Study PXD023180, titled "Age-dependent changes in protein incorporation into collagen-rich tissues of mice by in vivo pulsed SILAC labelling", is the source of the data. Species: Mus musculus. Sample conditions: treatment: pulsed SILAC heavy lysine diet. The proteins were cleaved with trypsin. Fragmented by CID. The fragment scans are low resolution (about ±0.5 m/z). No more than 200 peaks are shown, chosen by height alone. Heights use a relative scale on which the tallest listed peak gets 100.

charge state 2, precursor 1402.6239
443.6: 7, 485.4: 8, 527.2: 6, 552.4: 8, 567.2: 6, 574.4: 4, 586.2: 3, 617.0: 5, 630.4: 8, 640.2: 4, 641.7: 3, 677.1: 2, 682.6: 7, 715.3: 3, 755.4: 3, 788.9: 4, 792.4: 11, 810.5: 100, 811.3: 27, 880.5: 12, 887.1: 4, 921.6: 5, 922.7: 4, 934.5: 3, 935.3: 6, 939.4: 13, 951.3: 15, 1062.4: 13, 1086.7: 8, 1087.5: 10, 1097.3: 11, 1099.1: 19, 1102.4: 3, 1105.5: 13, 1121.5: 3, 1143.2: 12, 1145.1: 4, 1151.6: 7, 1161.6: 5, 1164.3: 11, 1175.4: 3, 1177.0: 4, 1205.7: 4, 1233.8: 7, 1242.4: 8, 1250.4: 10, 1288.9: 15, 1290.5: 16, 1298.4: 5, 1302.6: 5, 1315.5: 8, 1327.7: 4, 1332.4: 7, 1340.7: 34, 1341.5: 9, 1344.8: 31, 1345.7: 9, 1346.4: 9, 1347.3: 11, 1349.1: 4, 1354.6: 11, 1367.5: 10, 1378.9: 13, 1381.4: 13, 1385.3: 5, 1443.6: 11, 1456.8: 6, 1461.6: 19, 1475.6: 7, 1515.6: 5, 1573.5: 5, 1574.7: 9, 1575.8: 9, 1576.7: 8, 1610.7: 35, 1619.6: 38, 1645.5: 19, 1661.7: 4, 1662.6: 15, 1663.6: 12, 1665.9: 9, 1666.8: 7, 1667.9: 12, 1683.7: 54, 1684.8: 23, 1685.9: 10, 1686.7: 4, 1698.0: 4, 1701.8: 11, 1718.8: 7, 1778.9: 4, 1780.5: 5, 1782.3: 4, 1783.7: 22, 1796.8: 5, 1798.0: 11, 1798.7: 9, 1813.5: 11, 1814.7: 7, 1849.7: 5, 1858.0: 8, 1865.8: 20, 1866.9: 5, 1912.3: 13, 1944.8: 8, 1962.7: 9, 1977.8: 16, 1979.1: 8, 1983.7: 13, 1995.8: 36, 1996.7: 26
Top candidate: NMNC[Carbamidomethyl]IEMGGNPLENSGFEPGAFDGLK[Label:13C(6)] 0.90
Chemical formula: C112[13C]6H180N32O41S3; Precursor error: -0.5 ppm; Backbone bonds with an ion: 9 of 25; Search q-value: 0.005; From protein: Biglycan (Bgn, P28653); Position in protein: 185-210; Stretches of unproven order: N1-C4, I5-G9, P11-E13, P19-K26
Peak annotations:
792.4	y(8)-H2O
810.5	y(8)
811.3	y(8) isotope
921.6	y(9)-H2O
922.7	y(9)-H2O isotope
939.4	y(9)
1086.7	y(10) or y(21)++
1121.5	b(10)
1143.2	y(22)++
1327.7	y(13)-NH3
1344.8	y(13)
1345.7	y(13) isotope
1443.6	b(13)-NH3
1456.8	y(14)-NH3
1574.7	b(14)
1575.8	b(14) isotope
1661.7	b(15)
1665.9	y(16)-H2O
1683.7	y(16)
1684.8	y(16) isotope
1701.8	b(16)-NH3
1718.8	b(16)
1798.0	y(17)
1865.8	b(17)
1866.9	b(17) isotope
1977.8	b(18)-NH3